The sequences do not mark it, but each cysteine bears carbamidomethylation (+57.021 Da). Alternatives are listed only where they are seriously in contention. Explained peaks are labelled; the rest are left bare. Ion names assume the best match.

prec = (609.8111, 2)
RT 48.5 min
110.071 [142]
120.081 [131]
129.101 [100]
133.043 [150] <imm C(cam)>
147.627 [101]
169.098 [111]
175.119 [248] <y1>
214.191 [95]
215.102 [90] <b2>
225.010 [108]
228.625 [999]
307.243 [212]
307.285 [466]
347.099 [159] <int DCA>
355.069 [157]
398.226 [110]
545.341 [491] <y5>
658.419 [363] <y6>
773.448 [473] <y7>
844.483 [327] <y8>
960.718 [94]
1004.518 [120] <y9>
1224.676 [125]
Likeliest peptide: VDCADLGSLLR
Confidence: firm, 99%
Mods: only the fixed ones | Chemical formula: C50H87N15O18S | Precursor error: +0.2 ppm | Explained intensity: 45% | Measured neutral mass: 1217.608 Da

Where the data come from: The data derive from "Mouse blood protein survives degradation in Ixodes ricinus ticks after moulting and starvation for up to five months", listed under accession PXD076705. Sample origin: Ixodes ricinus. Sample details: material: whole tick protein extract (pooled ticks). Proteolytic enzyme: trypsin. Setup: Q Exactive HF, HCD.